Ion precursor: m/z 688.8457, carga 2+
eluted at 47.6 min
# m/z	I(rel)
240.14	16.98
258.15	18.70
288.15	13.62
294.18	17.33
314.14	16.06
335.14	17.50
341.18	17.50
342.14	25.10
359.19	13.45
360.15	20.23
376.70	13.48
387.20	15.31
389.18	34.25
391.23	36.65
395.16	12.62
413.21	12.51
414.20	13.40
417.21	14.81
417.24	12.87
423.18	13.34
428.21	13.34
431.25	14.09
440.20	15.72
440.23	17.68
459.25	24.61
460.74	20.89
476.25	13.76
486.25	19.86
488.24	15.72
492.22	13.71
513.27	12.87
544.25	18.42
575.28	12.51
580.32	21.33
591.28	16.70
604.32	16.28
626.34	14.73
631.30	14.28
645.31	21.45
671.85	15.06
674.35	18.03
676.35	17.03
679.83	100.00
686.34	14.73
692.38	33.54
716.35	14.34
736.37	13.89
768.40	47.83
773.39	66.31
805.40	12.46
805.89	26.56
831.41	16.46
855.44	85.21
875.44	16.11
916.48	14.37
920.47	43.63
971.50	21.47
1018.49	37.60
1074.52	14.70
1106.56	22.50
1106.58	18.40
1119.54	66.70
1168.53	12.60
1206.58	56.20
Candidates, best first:
  (ac)-KSTYSGFELFR (85%)
Molecular formula: C64H93N15O19
Theoretical neutral mass: 1375.6772 Da
Error: -0.3 ppm
Bond coverage: 5 of 10
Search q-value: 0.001
Neutral mass: 1375.677 Da
Residues whose order the peaks leave open: G6-R11
Peak annotations: y6 at 768.40, y7 at 855.44, y8 at 1018.49, y9 at 1119.54, y10 at 1206.58, b2 at 258.15, b3 at 359.19, b2-H2O at 240.14, b3-H2O at 341.18, b5-H2O at 591.28, parent-H2O++ at 679.83

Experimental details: The biological source of the sample is Arabidopsis thaliana. The sample: extract: IgG bead affinity purification, in-gel tryptic digest. The protease used was trypsin. Acquisition was done on maXis.